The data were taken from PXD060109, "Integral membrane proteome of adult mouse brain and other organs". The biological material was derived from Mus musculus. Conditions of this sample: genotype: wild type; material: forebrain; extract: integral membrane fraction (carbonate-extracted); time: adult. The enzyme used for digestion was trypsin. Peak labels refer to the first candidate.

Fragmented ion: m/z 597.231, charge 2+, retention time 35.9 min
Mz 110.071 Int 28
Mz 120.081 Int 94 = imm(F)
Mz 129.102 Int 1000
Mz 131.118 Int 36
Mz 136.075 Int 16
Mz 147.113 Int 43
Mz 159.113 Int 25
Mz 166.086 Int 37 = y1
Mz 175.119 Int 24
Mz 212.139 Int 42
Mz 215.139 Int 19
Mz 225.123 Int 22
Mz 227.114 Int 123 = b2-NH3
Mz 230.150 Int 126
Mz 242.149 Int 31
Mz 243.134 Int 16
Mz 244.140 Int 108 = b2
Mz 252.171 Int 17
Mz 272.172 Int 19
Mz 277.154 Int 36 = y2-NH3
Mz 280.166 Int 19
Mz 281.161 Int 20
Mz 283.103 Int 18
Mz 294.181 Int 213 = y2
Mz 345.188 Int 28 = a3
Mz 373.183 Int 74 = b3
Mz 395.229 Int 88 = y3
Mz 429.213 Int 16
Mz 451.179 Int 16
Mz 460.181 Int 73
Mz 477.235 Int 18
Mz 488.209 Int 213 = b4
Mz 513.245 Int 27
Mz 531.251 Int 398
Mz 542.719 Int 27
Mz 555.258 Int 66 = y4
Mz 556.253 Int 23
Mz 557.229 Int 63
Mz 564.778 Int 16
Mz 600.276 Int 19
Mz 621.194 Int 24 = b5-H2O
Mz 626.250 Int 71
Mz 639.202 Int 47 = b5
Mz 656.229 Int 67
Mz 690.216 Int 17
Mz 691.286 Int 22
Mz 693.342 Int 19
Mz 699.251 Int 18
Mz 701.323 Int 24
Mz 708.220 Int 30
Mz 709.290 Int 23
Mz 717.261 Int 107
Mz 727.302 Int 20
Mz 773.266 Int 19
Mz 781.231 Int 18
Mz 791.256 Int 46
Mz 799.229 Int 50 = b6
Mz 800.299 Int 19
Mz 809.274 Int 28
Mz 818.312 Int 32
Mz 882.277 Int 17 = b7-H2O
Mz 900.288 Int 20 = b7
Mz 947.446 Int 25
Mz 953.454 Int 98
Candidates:
* SREDC[Trioxidation]C[Carbamidomethyl]TKF (0.90)
Intensity explained: 30% | Bond coverage: 7 of 8 | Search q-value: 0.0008 | Source protein: Isoform 2 of Neuronal membrane glycoprotein M6-b (Gpm6b, P35803-2) | Residues: 297-305 | Neutral mass: 1192.447 Da